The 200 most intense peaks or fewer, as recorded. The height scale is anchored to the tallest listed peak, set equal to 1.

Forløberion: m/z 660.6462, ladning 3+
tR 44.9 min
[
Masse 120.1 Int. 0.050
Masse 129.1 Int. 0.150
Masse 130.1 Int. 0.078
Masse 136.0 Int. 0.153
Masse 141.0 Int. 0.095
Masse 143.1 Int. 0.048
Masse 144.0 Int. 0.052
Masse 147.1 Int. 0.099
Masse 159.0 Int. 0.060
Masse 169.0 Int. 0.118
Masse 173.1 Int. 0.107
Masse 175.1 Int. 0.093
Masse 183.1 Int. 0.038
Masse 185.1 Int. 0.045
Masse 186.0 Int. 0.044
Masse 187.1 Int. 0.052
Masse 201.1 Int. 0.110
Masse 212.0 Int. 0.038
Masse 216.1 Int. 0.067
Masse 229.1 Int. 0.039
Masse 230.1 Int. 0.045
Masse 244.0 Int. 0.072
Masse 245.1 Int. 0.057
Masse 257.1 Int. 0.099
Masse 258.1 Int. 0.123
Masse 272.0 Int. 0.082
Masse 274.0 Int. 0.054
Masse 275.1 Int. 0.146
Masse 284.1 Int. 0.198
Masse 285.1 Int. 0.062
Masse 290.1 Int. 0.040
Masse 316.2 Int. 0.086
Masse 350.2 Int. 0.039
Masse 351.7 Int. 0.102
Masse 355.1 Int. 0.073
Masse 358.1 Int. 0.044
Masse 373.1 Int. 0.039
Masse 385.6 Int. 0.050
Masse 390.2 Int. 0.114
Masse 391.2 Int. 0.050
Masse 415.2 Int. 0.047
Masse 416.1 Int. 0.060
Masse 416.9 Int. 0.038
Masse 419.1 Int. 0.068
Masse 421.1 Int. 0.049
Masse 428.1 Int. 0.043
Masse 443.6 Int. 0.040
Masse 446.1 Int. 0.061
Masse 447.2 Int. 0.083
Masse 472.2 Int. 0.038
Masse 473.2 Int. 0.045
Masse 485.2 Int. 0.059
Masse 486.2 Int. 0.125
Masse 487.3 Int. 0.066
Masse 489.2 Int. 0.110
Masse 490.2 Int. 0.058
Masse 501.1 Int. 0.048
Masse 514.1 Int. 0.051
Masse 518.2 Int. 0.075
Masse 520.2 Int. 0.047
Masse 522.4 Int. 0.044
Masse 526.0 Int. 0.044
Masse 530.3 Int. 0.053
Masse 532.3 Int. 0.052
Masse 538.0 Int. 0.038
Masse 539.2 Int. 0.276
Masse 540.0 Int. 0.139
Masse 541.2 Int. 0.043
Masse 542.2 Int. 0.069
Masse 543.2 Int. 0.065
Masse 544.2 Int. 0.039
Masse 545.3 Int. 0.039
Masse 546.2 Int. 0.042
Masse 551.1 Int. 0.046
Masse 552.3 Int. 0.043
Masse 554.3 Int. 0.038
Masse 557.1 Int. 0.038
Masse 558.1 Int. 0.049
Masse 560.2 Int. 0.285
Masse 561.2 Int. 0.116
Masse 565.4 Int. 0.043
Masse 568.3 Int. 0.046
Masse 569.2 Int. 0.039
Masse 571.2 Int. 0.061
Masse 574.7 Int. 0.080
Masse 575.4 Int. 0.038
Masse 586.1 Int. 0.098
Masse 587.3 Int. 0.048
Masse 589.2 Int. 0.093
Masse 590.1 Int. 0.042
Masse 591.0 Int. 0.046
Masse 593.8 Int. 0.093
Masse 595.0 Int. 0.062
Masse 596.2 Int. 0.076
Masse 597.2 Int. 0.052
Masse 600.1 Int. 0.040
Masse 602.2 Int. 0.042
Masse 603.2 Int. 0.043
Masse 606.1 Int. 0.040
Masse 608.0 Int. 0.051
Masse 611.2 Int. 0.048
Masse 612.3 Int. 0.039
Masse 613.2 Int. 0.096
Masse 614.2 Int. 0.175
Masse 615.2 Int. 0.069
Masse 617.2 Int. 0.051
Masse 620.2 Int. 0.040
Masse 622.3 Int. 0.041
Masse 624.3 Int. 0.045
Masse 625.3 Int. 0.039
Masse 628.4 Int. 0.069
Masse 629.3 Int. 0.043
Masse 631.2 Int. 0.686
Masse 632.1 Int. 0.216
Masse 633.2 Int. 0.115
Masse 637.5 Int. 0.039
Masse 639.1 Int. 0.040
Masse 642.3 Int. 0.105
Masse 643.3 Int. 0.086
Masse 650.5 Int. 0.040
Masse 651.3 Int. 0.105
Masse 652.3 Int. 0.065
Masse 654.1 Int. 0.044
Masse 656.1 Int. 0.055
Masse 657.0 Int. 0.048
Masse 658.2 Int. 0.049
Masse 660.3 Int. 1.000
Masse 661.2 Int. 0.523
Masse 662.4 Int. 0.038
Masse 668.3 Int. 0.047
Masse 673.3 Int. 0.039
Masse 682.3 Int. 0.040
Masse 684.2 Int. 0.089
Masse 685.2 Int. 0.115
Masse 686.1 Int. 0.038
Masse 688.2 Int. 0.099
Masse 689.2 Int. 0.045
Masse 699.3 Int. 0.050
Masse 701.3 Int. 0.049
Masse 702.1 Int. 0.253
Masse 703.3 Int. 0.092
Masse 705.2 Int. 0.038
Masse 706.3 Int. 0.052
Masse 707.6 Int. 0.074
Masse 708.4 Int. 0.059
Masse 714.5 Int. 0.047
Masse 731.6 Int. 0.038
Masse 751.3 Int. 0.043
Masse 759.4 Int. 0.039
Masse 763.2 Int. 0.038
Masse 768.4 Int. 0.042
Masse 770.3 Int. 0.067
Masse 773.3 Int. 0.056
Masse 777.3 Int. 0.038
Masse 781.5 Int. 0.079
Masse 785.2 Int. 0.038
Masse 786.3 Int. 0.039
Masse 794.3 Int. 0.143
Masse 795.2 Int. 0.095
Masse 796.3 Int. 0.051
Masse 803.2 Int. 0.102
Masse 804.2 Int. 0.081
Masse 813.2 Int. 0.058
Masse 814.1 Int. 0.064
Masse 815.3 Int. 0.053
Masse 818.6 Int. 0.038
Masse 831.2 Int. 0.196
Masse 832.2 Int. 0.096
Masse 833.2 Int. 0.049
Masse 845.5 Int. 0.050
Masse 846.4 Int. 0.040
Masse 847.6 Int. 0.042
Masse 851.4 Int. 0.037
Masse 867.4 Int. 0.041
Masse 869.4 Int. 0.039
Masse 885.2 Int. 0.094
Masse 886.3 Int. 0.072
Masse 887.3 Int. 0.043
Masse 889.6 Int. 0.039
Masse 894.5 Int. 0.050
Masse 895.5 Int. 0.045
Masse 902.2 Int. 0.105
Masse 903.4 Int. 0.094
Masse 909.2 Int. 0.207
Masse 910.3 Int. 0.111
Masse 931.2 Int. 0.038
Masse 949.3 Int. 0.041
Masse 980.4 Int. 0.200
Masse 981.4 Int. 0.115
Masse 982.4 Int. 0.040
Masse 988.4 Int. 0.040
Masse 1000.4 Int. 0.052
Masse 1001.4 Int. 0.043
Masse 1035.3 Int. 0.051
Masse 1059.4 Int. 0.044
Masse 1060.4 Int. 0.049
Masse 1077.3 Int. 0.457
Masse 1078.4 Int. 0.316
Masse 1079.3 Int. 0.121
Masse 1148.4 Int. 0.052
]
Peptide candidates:
1. SSDEFNNWNGQSKPTIR	99%
Mods: none
Molecular formula: C84H126N26O30
Calculated mass: 1978.9133 Da
Mass error: +1.7 ppm
Bonds covered: 6 of 16
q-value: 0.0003
Fragment ions: y4 486.2 | y5 614.2 | y9 1000.4 | y10^2 593.8 | y13^2 781.5 | b3 290.1 | b4 419.1 | b7 794.3 | b8 980.4 | b3-18 272.0 | b11-18^2 631.2 | a2 147.1 | y1 or b2 175.1 | imm F 120.1 | imm W 159.0 | y5 13C 615.2 | b7 13C 795.2 | b8 13C 981.4

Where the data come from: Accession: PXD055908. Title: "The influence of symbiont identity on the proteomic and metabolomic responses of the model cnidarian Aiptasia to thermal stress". The sample originates from Exaiptasia diaphana. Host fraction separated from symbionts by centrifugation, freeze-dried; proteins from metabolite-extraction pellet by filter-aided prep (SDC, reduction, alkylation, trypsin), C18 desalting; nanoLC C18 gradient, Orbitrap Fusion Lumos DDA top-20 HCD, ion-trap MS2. The sample: material: host tissue fraction (symbionts removed). Enzyme used for proteolysis: trypsin. Setup: Orbitrap Fusion Lumos, HCD. Expect fragment mass errors of up to 0.5 m/z.